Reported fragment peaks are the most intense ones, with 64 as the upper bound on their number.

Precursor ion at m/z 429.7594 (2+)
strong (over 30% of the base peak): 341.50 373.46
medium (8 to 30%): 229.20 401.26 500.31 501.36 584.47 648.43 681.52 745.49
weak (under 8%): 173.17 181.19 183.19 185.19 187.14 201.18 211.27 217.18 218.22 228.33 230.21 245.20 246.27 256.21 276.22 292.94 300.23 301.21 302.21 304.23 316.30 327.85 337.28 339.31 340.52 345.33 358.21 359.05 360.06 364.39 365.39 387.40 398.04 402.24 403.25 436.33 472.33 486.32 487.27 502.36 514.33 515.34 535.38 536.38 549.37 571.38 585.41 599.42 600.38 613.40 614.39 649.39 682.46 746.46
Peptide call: MIKLEPK, 0.35; LPM(ox)GVVVK, 0.35
More than one sequence is compatible with the scan.
Neutral mass: 857.504 Da
Peak assignments (best match): 373.46 = y3 or b3 | 245.20 = b2 | 345.33 = a3 | 217.18 = a2

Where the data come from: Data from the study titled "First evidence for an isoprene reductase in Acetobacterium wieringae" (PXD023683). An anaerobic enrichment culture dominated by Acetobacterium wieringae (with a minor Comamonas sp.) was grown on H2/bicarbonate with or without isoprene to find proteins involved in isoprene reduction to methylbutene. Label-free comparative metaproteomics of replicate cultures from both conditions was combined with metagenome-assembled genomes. The sample: organism: enrichment culture (Acetobacterium wieringae and Comamonas sp.); material: cells; medium: H2/bicarbonate minimal medium; treatment: isoprene; time: 10 days. The sample was digested using trypsin. MS/MS on Orbitrap Fusion Lumos, fragmentation by HCD. Expect fragment mass errors of up to 0.5 m/z.